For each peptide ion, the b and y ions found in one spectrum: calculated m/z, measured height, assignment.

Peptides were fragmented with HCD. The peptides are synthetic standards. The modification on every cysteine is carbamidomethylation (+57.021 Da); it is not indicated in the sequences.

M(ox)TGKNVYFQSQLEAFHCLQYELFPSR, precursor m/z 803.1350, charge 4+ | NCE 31
175.1190 <191> "y1"
180.1055 <45> "y3 2+"
249.0903 <180> "b2"
262.1510 <56> "y2"
359.2037 <1000> "y3"
434.2068 <45> "b4"
456.2347 <56> "y7 2+"
479.2286 <135> "b8 2+"
506.2722 <584> "y4"
543.2579 <112> "b9 2+"
548.2497 <135> "b5"
586.7739 <67> "b10 2+"
619.3562 <607> "y5"
647.3181 <494> "b6"
725.3508 <371> "y11 2+"
748.3988 <472> "y6"
798.8850 <79> "y12 2+"
810.3815 <427> "b7"
834.4036 <202> "y13 2+"
898.9249 <292> "y14 2+"
911.4622 <573> "y7"
955.4669 <382> "y15 2+"
957.4499 <202> "b8"
1012.4738 <90> "b25 3+"
1019.4962 <90> "y16 2+"
1021.4991 <146> "y25 3+"
1039.5208 <202> "y8"
1063.0122 <393> "y17 2+"
1127.0415 <56> "y18 2+"
1150.0354 <101> "b19 2+"
1152.6047 <202> "y9"
1200.5757 <79> "y19 2+"
1312.6354 <405> "y10"
1388.6631 <67> "y22 2+"
1449.6943 <157> "y11"
1596.7628 <67> "y12"

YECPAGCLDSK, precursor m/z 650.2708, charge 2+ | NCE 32
147.1128 <40> "y1"
234.1448 <230> "y2"
293.1132 <450> "b2"
349.1718 <80> "y3"
424.2025 <170> "y8 2+"
453.1439 <220> "b3"
462.2558 <70> "y4"
504.2179 <250> "y9 2+"
622.2865 <60> "y5"
679.3079 <270> "y6"
750.3451 <210> "y7"
847.3978 <1000> "y8"
1007.4285 <300> "y9"
1136.4711 <40> "y10"

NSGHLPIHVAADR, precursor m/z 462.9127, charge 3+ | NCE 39
175.1190 <570> "y1"
202.0822 <90> "b2"
259.1037 <10> "b3"
334.6774 <390> "y6 2+"
361.1830 <150> "y3"
391.2194 <30> "y7 2+"
396.1626 <180> "b4"
428.7249 <30> "b8 2+"
432.2201 <1000> "y4"
439.7458 <140> "y8 2+"
496.2878 <60> "y9 2+"
509.2467 <230> "b5"
531.2885 <900> "y5"
606.2994 <80> "b6"
668.3475 <320> "y6"
719.3835 <110> "b7"
781.4315 <70> "y7"
878.4843 <450> "y8"
991.5684 <50> "y9"

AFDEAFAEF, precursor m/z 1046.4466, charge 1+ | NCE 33
166.0863 <80> "y1"
219.1128 <880> "b2"
295.1288 <110> "y2"
334.1397 <770> "b3"
366.1660 <100> "y3"
463.1823 <1000> "b4"
534.2195 <940> "b5"
681.2878 <200> "b6"
752.3250 <100> "b7"

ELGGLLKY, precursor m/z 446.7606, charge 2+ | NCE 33
182.0812 <400> "y1"
243.1339 <110> "b2"
268.6758 <90> "y4 2+"
297.1865 <20> "y5 2+"
310.1761 <1000> "y2"
325.6972 <20> "y6 2+"
357.1768 <30> "b4"
382.2393 <20> "y7 2+"
423.2602 <460> "y3"
470.2609 <20> "b5"
536.3442 <120> "y4"
593.3657 <110> "y5"
650.3872 <650> "y6"
711.4399 <10> "b7"
763.4713 <30> "y7"

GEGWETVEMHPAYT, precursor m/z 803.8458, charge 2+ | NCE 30
120.0655 <115> "y1"
187.0713 <483> "b2"
244.0928 <184> "b3"
283.1288 <494> "y2"
430.1721 <149> "b4"
451.2187 <977> "y4"
559.2147 <69> "b5"
588.2776 <368> "y5"
627.2664 <126> "b11 2+"
660.2624 <310> "b6"
662.7850 <69> "b12 2+"
719.3181 <356> "y6"
759.3308 <138> "b7"
848.3607 <747> "y7"
888.3734 <80> "b8"
947.4291 <1000> "y8"
1019.4139 <57> "b9"
1156.4728 <138> "b10"
1324.5626 <57> "b12"

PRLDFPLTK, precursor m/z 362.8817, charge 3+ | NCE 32
147.1128 <170> "y1"
184.1263 <10> "b3 2+"
229.6523 <170> "y4 2+"
241.6397 <460> "b4 2+"
248.1605 <420> "y2"
254.1611 <200> "b2"
361.2445 <180> "y3"
363.7003 <10> "b6 2+"
367.2452 <40> "b3"
458.2973 <190> "y4"
482.2722 <1000> "b4"
629.3406 <190> "b5"

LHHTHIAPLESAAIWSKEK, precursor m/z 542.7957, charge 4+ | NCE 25
251.1503 <286> "b2"
313.6615 <143> "b5 2+"
339.1845 <214> "y5 2+"
370.2036 <286> "b6 2+"
395.7265 <143> "y6 2+"
405.7221 <571> "b7 2+"
431.2451 <143> "y7 2+"
453.5820 <286> "y12 3+"
454.2485 <71> "b8 2+"
491.2824 <214> "y4"
510.7905 <143> "b9 2+"
575.3118 <214> "b10 2+"
618.8278 <214> "b11 2+"
626.3157 <143> "b5"
631.3430 <71> "y11 2+"
640.0109 <643> "y17 3+"
654.3464 <357> "b12 2+"
677.3617 <643> "y5"
679.8694 <1000> "y12 2+"
685.6972 <143> "y18 3+"
689.8649 <786> "b13 2+"
715.3879 <428> "y13 2+"
746.4070 <143> "b14 2+"
771.9299 <143> "y14 2+"
790.4457 <214> "y6"
810.4370 <143> "b7"
861.4828 <143> "y7"

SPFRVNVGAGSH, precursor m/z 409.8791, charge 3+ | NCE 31
156.0768 <1000> "y1"
185.0921 <110> "b2"
186.0873 <30> "y4 2+"
243.1088 <170> "y2"
244.6344 <50> "b4 2+"
300.1302 <240> "y3"
351.1901 <70> "b6 2+"
371.1674 <160> "y4"
428.1888 <530> "y5"
448.7385 <120> "y9 2+"
488.2616 <70> "b4"
522.2727 <650> "y10 2+"
527.2573 <70> "y6"
570.7991 <110> "y11 2+"
587.3300 <50> "b5"
641.3002 <30> "y7"
701.3729 <290> "b6"

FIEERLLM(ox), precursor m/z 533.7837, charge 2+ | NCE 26
166.0532 <130> "y1"
261.1598 <220> "b2"
279.1373 <50> "y2"
390.2024 <30> "b3"
460.2495 <50> "y7 2+"
548.3225 <40> "y4"
675.3461 <20> "b5"
677.3651 <130> "y5"
788.4301 <100> "b6"
806.4077 <1000> "y6"
901.5142 <150> "b7"
919.4918 <80> "y7"

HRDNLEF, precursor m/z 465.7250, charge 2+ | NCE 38
166.0863 <390> "y1"
262.1222 <570> "b4 2+"
294.1673 <90> "b2"
318.6642 <170> "b5 2+"
383.1855 <60> "b6 2+"
409.1942 <140> "b3"
522.2559 <20> "y4"
523.2372 <1000> "b4"
636.3212 <290> "b5"
765.3638 <130> "b6"
793.3839 <30> "y6"

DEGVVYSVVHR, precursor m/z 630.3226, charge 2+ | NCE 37
175.1190 <250> "y1"
245.0768 <600> "b2"
302.0983 <1000> "b3"
312.1779 <100> "y2"
380.7086 <30> "y6 2+"
401.1667 <210> "b4"
411.2463 <110> "y3"
430.2429 <20> "y7 2+"
500.2351 <20> "b5"
510.3147 <90> "y4"
597.3467 <370> "y5"
760.4100 <810> "y6"
859.4785 <800> "y7"
958.5469 <50> "y8"
1015.5684 <170> "y9"

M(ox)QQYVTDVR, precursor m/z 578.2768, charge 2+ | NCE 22
175.1190 <110> "y1"
274.1874 <1000> "y2"
276.1013 <620> "b2"
389.2143 <130> "y3"
404.1598 <390> "b3"
440.7298 <20> "y7 2+"
490.2620 <520> "y4"
504.7591 <20> "y8 2+"
567.2231 <290> "b4"
589.3304 <410> "y5"
666.2916 <250> "b5"
752.3937 <620> "y6"
767.3392 <40> "b6"
880.4523 <580> "y7"
882.3662 <290> "b7"
981.4346 <30> "b8"
1008.5109 <40> "y8"

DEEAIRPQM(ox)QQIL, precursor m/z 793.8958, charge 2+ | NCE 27
132.1019 <40> "y1"
245.0768 <340> "b2"
245.1860 <230> "y2"
373.2445 <30> "y3"
374.1194 <340> "b3"
445.1565 <570> "b4"
501.3031 <20> "y4"
543.7479 <40> "b9 2+"
558.2406 <200> "b5"
607.7772 <180> "b10 2+"
648.3385 <30> "y5"
671.8065 <770> "b11 2+"
714.3417 <1000> "b6"
728.3484 <360> "b12 2+"
776.3971 <20> "y6"
811.3945 <20> "b7"
873.4499 <180> "y7"
939.4531 <200> "b8"
1029.5510 <220> "y8"
1086.4884 <180> "b9"
1142.6350 <60> "y9"
1213.6721 <30> "y10"
1214.5470 <180> "b10"
1342.6056 <230> "b11"